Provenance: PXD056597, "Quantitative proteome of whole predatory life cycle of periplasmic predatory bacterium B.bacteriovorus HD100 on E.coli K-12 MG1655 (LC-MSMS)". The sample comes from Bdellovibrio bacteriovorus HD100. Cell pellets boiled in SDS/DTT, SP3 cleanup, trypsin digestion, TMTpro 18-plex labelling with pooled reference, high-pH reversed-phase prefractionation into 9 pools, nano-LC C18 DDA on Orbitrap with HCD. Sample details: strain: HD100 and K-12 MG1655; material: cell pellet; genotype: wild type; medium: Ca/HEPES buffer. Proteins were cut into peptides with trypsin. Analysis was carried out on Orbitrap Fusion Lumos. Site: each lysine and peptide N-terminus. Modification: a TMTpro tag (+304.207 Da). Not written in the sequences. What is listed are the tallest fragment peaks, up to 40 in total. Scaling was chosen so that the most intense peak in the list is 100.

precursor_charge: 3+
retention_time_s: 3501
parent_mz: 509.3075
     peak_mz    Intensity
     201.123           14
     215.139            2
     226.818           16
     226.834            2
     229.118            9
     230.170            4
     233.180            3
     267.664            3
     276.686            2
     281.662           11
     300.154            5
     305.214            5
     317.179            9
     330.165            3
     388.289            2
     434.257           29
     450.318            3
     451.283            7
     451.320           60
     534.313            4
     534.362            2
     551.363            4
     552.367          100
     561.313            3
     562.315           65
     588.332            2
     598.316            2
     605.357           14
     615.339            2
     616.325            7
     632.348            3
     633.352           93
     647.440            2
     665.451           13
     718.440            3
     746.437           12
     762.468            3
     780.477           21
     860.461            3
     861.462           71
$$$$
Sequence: EQALDITK (toss-up) or EQALDLTK (toss-up)
Fragment assignments under the best match: 451.320: y1 | 552.367: y2 | 276.686: y2^2 | 665.451: y3 | 780.477: y4 | 434.257: b1 | 562.315: b2 | 633.352: b3 | 746.437: b4 | 861.462: b5 | 534.362: y2-H2O | 647.440: y3-H2O | 762.468: y4-H2O | 615.339: b3-H2O | 616.325: b3-NH3 | 605.357: a3 | 718.440: a4 | 201.123: internal-LD-CO | 215.139: internal-IT | 229.118: internal-LD | 300.154: internal-ALD | 330.165: internal-DIT | 305.214: intact tag